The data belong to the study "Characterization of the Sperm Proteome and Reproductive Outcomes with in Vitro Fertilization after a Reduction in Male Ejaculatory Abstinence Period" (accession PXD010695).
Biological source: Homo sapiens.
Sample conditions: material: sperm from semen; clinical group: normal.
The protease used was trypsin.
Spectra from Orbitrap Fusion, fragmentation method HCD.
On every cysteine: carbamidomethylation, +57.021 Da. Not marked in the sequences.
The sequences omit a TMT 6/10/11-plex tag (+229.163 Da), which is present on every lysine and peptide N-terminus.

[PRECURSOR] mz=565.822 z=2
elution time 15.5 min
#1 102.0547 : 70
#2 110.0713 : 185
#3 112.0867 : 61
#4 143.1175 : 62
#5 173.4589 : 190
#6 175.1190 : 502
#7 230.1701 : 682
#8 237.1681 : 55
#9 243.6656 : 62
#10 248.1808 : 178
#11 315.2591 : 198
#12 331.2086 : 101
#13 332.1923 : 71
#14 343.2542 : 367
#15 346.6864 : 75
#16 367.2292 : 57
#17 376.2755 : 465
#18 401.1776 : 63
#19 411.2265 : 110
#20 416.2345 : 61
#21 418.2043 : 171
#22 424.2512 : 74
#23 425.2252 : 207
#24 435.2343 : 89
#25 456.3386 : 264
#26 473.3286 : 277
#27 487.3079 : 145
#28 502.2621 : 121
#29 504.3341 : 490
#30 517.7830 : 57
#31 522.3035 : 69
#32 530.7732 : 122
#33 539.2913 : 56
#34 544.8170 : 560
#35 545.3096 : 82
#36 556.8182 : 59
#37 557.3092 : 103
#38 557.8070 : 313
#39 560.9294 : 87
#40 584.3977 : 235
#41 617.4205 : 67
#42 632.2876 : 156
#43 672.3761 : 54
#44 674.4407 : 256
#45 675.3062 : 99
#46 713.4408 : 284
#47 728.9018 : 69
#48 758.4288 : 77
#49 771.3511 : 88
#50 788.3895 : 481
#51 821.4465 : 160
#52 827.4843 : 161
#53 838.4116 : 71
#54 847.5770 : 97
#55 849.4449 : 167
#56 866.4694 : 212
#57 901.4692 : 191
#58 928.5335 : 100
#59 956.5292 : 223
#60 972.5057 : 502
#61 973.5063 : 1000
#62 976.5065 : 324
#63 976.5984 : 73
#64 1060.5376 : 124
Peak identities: 175.1190 (y1 +R), 418.2043 (y3 +NE), 675.3062 (y5 +QE), 788.3895 (y6 +I), 343.2542 (b1 +I), 456.3386 (b2 +I), 584.3977 (b3 +Q), 713.4408 (b4 +E), 827.4843 (b5 +N), 956.5292 (b6 +E), 401.1776 (y3-NH3), 315.2591 (a1), 928.5335 (a6), 556.8182 (prec-H2O^2+), 557.3092 (prec-NH3^2+), 102.0547 (Imm-E), 112.0867 (Imm-R-NH3), 230.1701 (cleaved tag)
Hits:
#1 IIQENER (80%)
#2 LLQEENR (15%)
The fragments do not clearly separate these candidates.